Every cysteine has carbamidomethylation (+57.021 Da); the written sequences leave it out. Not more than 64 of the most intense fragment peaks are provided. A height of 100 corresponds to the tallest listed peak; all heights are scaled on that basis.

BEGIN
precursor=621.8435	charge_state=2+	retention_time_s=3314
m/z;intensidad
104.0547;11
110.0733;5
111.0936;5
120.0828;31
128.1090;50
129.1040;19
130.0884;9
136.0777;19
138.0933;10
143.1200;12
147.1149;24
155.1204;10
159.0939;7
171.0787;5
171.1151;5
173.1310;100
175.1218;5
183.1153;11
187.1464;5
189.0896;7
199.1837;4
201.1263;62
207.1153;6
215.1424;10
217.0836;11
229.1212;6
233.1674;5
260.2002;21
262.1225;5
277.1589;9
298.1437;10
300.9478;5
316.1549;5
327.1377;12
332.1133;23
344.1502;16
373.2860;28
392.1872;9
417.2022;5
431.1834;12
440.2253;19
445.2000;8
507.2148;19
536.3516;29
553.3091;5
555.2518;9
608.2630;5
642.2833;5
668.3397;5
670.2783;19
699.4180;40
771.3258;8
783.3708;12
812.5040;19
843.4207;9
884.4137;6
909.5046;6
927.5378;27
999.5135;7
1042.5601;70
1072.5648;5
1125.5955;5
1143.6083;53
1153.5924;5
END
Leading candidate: VTDDIYYLLK - 99%
Calculated monoisotopic mass: 1241.6544 Da
Backbone bonds with an ion: 9 of 9
Precursor neutral mass: 1241.672 Da
Ions assigned:
129.1040: y1-H2O
130.0884: y1-NH3
136.0777: immonium Y
147.1149: y1
173.1310: a2
183.1153: b2-H2O
189.0896: internal TD-CO
201.1263: b2
217.0836: internal TD
229.1212: internal DI
260.2002: y2
277.1589: internal IY
298.1437: b3-H2O
316.1549: b3
327.1377: internal YY
332.1133: internal TDD
344.1502: internal DDI
373.2860: y3
392.1872: internal DIY
431.1834: b4
440.2253: internal IYY
445.2000: internal TDDI
507.2148: internal DDIY
536.3516: y4
553.3091: internal IYYL
555.2518: internal DIYY
699.4180: y5
812.5040: y6
927.5378: y7
1042.5601: y8
1125.5955: y9-H2O
1143.6083: y9

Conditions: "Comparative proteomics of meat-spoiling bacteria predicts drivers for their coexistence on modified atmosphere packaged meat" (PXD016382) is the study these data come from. Conditions of this sample: material: bacterial cells; medium: meat simulation medium; time: exponential growth phase. The protease here was trypsin. Fragmentation: HCD; instrument: Q Exactive HF-X.